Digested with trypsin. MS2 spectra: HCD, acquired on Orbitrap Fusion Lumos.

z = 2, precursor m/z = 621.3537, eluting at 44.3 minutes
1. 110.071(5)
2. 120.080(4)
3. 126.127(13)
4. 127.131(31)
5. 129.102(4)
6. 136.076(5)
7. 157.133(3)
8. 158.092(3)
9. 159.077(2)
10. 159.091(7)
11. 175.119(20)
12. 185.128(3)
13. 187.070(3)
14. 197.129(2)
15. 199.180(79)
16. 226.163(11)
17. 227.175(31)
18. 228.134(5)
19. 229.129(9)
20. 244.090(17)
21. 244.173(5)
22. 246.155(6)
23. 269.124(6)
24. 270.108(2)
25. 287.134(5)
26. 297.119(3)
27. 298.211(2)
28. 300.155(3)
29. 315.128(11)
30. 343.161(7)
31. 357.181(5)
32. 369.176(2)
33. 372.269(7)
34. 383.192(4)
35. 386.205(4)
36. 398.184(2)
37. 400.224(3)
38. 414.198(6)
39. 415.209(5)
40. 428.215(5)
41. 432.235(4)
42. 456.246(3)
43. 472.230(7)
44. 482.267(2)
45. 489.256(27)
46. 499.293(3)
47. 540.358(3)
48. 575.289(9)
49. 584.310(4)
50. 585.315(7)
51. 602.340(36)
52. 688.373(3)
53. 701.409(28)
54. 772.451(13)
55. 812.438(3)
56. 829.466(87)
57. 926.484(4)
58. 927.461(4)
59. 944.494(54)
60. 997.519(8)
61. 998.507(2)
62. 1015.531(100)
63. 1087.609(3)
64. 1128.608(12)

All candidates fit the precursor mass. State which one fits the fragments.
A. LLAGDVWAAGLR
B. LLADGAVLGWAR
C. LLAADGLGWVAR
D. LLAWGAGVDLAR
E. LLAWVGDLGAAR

Final answer: B, LLADGAVLGWAR. Looking at matched b and y ions, we get 7 for A, 13 for B, 8 for C, 7 for D and 7 for E.

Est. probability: 99%
Ion assignments: 157.133 -> int LA-CO, 158.092 -> y1-NH3, 159.077 -> int AD-CO, 159.091 -> W immonium, 175.119 -> y1, 185.128 -> int LA, 187.070 -> int AD, 199.180 -> a2, 227.175 -> b2, 228.134 -> int GAV, 229.129 -> y2-NH3, 244.090 -> int ADG, 246.155 -> y2, 298.211 -> b3, 300.155 -> int LAD, 315.128 -> int ADGA, 343.161 -> int DGAV, 415.209 -> y3-NH3, 432.235 -> y3, 472.230 -> y4-NH3, 489.256 -> y4, 585.315 -> y5-NH3, 602.340 -> y5, 701.409 -> y6, 772.451 -> y7, 812.438 -> y8-NH3, 829.466 -> y8, 926.484 -> y9-H2O, 927.461 -> y9-NH3, 944.494 -> y9, 997.519 -> y10-H2O, 998.507 -> y10-NH3, 1015.531 -> y10, 1128.608 -> y11